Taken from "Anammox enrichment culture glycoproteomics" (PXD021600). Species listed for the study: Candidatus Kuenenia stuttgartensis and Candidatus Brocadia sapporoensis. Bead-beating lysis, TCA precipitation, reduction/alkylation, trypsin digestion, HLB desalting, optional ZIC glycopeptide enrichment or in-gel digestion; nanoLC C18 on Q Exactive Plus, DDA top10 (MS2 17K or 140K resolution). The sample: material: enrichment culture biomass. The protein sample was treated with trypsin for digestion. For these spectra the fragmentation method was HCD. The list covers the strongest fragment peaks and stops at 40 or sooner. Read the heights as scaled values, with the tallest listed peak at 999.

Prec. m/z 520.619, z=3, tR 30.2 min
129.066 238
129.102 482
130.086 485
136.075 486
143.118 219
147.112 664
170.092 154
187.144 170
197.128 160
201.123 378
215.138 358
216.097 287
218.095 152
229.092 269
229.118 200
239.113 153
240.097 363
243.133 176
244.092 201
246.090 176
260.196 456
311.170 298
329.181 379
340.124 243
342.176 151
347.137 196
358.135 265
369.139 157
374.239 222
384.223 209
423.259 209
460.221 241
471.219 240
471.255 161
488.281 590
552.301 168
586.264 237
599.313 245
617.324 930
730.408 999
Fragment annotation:
- y1, 147.112
- y2, 260.196
- y3, 374.239
- y4, 488.281
- y5, 617.324
- y6, 730.408
- b2, 215.138
- b3, 329.181
- b4, 460.221
- y1-H2O, 129.102
- y1-NH3, 130.086
- y4-NH3, 471.255
- y5-H2O, 599.313
- b2-H2O, 197.128
- b3-H2O, 311.170
- a2, 187.144
- internal-LS, 201.123
- internal-TN, 216.097
- internal-NM-CO, 218.095
- internal-NN, 229.092
- internal-LE, 243.133
- internal-EN, 244.092
- internal-NM, 246.090
- internal-ENN-H2O, 340.124
- internal-NNL, 342.176
- internal-TNM, 347.137
- internal-ENN, 358.135
- internal-LENN, 471.219
Hits: {"LTNMLSGILENNLK": "99%"}
Modified residues: none | Formula: C67H118N18O22S | Theoretical neutral mass: 1558.8389 Da | Matched intensity: 77% | Neutral mass: 1558.835 Da | Order not shown by the fragments: L1-T2, L5-I8